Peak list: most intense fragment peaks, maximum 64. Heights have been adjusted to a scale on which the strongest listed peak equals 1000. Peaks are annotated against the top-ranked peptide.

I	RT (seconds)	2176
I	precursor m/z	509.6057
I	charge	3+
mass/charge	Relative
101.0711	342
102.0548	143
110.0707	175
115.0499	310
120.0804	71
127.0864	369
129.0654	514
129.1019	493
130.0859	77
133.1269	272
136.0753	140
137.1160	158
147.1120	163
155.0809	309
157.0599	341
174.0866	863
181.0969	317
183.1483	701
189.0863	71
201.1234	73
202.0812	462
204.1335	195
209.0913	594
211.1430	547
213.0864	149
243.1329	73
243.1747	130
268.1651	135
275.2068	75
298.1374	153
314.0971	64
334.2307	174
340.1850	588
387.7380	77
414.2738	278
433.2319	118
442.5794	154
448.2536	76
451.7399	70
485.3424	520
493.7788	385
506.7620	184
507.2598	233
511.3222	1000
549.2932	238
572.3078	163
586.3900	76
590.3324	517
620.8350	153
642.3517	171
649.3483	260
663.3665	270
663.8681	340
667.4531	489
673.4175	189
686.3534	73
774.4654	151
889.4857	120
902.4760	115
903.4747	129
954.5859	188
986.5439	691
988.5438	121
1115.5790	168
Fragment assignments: a2 (174.0866), y9 (986.5439), int. PLE (340.1850), y4 (485.3424), y1-H2O (129.1019), b2 (202.0812), y9 2+ (493.7788), y12 2+ 13C (663.8681), y12 2+ (663.3665), y10-H2O 2+ (549.2932), y6 (673.4175), y10 (1115.5790), y1 (147.1120), y12 3+ (442.5794), y7 (774.4654), imm. E (102.0548), y4 2+ (243.1747), y8 (889.4857), y1-NH3 (130.0859), y7 2+ (387.7380), y5 (586.3900), y2 (275.2068)
Sequence: NSPLEPDTSTPLKK
P(correct): 0.99
Molecular formula: C66H111N17O24 | Calculated monoisotopic mass: 1525.7988 Da | Precursor error: -2.3 ppm | Source protein: Histone acetyltransferase KAT6A (KAT6A, Q92794) | Organism: Homo sapiens

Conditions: The material is from Homo sapiens. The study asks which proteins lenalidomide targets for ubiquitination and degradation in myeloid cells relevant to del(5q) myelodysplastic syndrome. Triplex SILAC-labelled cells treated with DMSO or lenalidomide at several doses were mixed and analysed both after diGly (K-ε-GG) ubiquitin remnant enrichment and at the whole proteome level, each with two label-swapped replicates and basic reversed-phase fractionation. The sample: extract: whole proteome; method: triplex SILAC (light/medium/heavy), basic reversed-phase fractionation, Q Exactive; silac mix: light lenalidomide 1 uM, medium lenalidomide 10 uM, heavy DMSO; fraction: 16. The protein sample was treated with trypsin for digestion. The data were collected using HCD fragmentation.